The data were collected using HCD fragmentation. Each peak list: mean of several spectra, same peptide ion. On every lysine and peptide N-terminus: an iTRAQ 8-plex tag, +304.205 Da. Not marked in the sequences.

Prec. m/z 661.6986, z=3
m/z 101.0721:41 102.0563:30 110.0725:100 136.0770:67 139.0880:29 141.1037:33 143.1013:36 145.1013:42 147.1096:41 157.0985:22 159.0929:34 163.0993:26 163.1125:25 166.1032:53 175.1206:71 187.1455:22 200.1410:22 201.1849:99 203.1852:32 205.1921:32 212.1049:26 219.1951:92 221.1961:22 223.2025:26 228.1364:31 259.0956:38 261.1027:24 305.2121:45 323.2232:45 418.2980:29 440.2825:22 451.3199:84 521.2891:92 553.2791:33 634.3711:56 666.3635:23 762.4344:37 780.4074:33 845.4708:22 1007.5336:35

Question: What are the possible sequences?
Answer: TDLQTINLNLSGAYR (confidence 0.99)

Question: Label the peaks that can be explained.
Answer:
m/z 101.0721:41[imm(Q)] 102.0563:30[unknown] 110.0725:100[unknown] 136.0770:67[imm(Y)] 139.0880:29[unknown] 141.1037:33[unknown] 143.1013:36[unknown] 145.1013:42[unknown] 147.1096:41[unknown] 157.0985:22[unknown] 159.0929:34[unknown] 163.0993:26[unknown] 163.1125:25[unknown] 166.1032:53[unknown] 175.1206:71[y(1)] 187.1455:22[unknown] 200.1410:22[unknown] 201.1849:99[unknown] 203.1852:32[unknown] 205.1921:32[unknown] 212.1049:26[unknown] 219.1951:92[unknown] 221.1961:22[unknown] 223.2025:26[unknown] 228.1364:31[unknown] 259.0956:38[unknown] 261.1027:24[unknown] 305.2121:45[intact tag] 323.2232:45[unknown] 418.2980:29[unknown] 440.2825:22[unknown] 451.3199:84[unknown] 521.2891:92[b(2)] 553.2791:33[y(5)] 634.3711:56[b(3)] 666.3635:23[y(6)] 762.4344:37[b(4)] 780.4074:33[y(7)] 845.4708:22[b(5)-H2O] 1007.5336:35[y(9)]

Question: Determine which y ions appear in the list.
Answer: y1, y5, y6, y7 and y9.

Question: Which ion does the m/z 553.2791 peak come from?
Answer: m/z: 553.2791 | Ion: y(5) | Description: the last 5 residues (SGAYR), charge 1+

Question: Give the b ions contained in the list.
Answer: b2, b3 and b4.